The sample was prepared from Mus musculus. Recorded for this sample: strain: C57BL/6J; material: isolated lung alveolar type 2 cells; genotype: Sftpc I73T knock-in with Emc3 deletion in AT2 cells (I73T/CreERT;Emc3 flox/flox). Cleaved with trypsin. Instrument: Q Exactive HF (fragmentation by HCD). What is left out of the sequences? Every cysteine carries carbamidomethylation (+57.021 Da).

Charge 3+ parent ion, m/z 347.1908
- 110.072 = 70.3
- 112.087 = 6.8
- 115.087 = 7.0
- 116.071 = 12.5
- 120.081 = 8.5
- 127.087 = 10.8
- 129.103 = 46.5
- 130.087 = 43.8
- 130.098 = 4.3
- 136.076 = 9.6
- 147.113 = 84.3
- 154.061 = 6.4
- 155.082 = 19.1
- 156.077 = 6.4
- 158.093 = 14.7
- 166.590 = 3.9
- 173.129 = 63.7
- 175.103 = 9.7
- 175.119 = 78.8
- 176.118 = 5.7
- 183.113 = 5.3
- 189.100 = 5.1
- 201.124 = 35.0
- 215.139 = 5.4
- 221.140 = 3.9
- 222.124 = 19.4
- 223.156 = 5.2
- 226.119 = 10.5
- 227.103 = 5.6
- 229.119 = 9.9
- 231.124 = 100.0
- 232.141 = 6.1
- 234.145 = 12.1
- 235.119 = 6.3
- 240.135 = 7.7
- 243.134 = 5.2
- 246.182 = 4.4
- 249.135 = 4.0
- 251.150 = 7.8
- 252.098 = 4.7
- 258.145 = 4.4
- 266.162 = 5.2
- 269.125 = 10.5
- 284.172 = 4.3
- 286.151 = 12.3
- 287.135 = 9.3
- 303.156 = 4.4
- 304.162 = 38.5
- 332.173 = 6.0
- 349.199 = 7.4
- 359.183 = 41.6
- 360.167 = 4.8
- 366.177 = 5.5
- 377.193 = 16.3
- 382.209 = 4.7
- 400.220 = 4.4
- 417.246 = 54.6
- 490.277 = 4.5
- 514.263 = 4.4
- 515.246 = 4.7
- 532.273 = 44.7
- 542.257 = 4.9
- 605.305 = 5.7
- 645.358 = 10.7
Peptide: EKHLDLER (99%)
Molecular formula: C44H74N14O15 | Calculated mass: 1038.5458 Da | Mass error: +4.6 ppm | Cleavages seen: 6 of 7 | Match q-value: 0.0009 | Protein match: Adenosine kinase (Adk, P55264) | Position in protein: 163-170 | Precursor neutral mass: 1038.551 Da | Residues the ladder does not order: E1-K2
Assigned peaks:
- 175.119: y1
- 304.162: y2
- 417.246: y3
- 532.273: y4
- 645.358: y5
- 258.145: b2
- 158.093: y1-17
- 286.151: y2-18
- 287.135: y2-17
- 400.220: y3-17
- 514.263: y4-18
- 515.246: y4-17
- 240.135: b2-18
- 377.193: b3-18
- 189.100: b3-18^2+
- 490.277: b4-18
- 605.305: b5-18
- 303.156: b5-18^2+
- 366.177: HLD internal
- 110.072: immonium H
- 112.087: immonium R-17